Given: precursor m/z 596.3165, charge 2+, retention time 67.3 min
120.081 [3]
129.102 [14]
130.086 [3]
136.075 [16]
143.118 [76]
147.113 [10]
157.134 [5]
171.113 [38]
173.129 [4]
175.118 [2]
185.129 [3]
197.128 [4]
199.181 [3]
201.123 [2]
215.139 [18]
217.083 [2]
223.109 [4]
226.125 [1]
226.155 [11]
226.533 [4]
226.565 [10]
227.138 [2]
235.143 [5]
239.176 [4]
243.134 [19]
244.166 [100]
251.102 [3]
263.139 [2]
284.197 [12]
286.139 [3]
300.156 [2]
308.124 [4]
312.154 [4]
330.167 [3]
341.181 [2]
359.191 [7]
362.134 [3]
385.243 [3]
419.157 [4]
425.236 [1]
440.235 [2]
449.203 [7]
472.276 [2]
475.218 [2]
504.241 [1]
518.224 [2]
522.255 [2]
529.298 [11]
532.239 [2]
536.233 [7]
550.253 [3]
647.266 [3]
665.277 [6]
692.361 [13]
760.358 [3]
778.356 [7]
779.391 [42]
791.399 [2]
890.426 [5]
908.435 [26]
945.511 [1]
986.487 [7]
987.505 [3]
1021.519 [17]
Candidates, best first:
#1 GILESYGLDPK, 50%
#2 GLLESYGLDPK, 50%
Neutral mass: 1190.618 Da
Fragment annotation, taking the likeliest candidate: 244.166 [y2]; 143.118 [a2]; 779.391 [y7]; 171.113 [b2]; 908.435 [y8]; 243.134 [internal LE]; 215.139 [internal LE-CO]; 1021.519 [y9]; 136.075 [imm Y]; 129.102 [y1-H2O]; 692.361 [y6]; 284.197 [b3]; 226.155 [y2-H2O]; 529.298 [y5]; 147.113 [y1]; 359.191 [y3]; 449.203 [internal YGLD]; 890.426 [y8-H2O]; 223.109 [internal SY-CO]; 312.154 [internal LES-H2O]; 308.124 [internal SYG]; 251.102 [internal SY]; 330.167 [internal LES]; 286.139 [internal GLD]; 130.086 [y1-NH3]; 217.083 [internal ES]; 472.276 [y4]; 227.138 [y2-NH3]; 341.181 [y3-H2O]

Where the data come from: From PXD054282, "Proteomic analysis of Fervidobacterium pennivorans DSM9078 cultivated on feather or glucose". The sample under study is from Fervidobacterium pennivorans DSM 9078. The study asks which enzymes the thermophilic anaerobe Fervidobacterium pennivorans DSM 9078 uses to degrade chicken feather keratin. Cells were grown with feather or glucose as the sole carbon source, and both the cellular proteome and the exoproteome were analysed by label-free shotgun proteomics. Recorded for this sample: strain: DSM 9078; genome: CP003260. For digestion, trypsin was used. Acquisition instrument: Orbitrap Exploris 480.